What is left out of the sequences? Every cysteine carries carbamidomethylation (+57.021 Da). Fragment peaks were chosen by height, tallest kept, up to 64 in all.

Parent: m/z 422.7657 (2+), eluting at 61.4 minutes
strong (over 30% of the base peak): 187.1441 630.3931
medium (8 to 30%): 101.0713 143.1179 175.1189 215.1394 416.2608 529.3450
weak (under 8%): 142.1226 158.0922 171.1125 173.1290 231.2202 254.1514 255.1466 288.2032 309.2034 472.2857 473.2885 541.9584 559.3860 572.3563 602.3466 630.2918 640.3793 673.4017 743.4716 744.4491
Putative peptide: TLTIQLR
Confidence: 0.99
Modified residues: none; Monoisotopic mass: 843.5178 Da; Explained intensity: 76%; Bonds covered: 6 of 6; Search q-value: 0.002; Source protein: H15 domain-containing protein (LOC112282747, A9SF83); Location: 104-110; Observed mass: 843.517 Da; Stretches of unproven order: none
Identified fragments: 101.0713 = imm. Q | 158.0922 = y1-NH3 | 175.1189 = y1 | 187.1441 = a2 | 215.1394 = b2 | 288.2032 = y2 | 416.2608 = y3 | 529.3450 = y4 | 630.3931 = y5 | 743.4716 = y6

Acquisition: Species listed for the study: Physcomitrium patens and Arabidopsis thaliana. The protease used was trypsin. The instrument in this experiment was Q Exactive.